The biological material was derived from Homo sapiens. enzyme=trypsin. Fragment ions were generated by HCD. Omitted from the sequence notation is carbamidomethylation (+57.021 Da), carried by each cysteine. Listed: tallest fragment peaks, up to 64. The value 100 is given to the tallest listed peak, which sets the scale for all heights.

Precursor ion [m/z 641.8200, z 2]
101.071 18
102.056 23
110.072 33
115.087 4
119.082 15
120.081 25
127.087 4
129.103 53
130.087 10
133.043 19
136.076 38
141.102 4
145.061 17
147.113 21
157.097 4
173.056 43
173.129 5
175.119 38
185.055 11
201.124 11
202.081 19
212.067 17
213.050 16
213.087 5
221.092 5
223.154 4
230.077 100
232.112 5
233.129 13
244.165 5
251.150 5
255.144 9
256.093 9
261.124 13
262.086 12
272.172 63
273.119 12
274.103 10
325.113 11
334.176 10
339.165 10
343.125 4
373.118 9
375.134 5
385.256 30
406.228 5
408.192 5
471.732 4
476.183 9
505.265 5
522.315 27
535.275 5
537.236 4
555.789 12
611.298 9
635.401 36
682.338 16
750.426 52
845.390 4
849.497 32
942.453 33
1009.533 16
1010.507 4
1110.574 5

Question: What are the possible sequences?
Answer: [+43.0058]-ETCVDLHLPR (0.90)

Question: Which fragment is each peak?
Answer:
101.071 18 ?
102.056 23 Imm-E
110.072 33 Imm-H
115.087 4 ?
119.082 15 ?
120.081 25 ?
127.087 4 ?
129.103 53 ?
130.087 10 ?
133.043 19 Imm-C(cam)
136.076 38 ?
141.102 4 ?
145.061 17 a1
147.113 21 ?
157.097 4 ?
173.056 43 b1
173.129 5 ?
175.119 38 y1
185.055 11 ?
201.124 11 ?
202.081 19 ?
212.067 17 ?
213.050 16 ?
213.087 5 ?
221.092 5 ?
223.154 4 LH-CO internal
230.077 100 ?
232.112 5 ?
233.129 13 ?
244.165 5 ?
251.150 5 LH internal
255.144 9 y2-NH3
256.093 9 b2-H2O
261.124 13 ?
262.086 12 TC internal
272.172 63 y2
273.119 12 ?
274.103 10 b2
325.113 11 ?
334.176 10 ?
339.165 10 ?
343.125 4 ?
373.118 9 ?
375.134 5 CVD internal
385.256 30 y3
406.228 5 ?
408.192 5 ?
471.732 4 ?
476.183 9 TCVD internal
505.265 5 y8++
522.315 27 y4
535.275 5 ?
537.236 4 ?
555.789 12 y9++
611.298 9 ?
635.401 36 y5
682.338 16 ?
750.426 52 y6
845.390 4 ?
849.497 32 y7
942.453 33 ?
1009.533 16 y8
1010.507 4 ?
1110.574 5 y9

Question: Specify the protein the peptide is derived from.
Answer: Serpin B4 (SERPINB4, P48594), residues 277 to 286.